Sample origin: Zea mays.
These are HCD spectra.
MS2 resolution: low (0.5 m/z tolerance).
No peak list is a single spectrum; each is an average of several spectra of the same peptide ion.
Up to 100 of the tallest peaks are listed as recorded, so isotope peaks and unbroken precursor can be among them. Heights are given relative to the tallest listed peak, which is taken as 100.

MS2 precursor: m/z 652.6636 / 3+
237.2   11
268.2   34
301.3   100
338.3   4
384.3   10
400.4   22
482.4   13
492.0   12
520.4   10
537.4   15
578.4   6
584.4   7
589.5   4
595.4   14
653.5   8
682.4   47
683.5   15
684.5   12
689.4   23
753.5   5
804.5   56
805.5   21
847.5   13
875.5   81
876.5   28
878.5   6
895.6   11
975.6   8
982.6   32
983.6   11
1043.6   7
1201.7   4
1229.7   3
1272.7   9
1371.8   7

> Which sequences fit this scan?
FHAAYVDAVSNPFHVPGK, 99%

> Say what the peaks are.
301.3 is y3; 338.3 is b3-H2O; 400.4 is y4; 492.0 is y9 2+; 520.4 is y5-NH3; 537.4 is y5; 689.4 is b6; 804.5 is b7; 805.5 is b7 M+1; 847.5 is a8; 875.5 is b8; 876.5 is b8 M+1; 878.5 is y8-NH3; 895.6 is y8; 982.6 is y9; 983.6 is y9 M+1; 1043.6 is b10-H2O; 1272.7 is b12

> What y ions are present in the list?
y3, y4, y5, y8 and y9.

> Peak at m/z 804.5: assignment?
The ion b7 accounts for m/z 804.5: the first 7 residues (FHAAYVD), charge 1+.

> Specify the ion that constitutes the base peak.
Identity of m/z 301.3: y3 - the last 3 residues (PGK), charge 1+.

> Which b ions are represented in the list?
b6, b7, b8 and b12.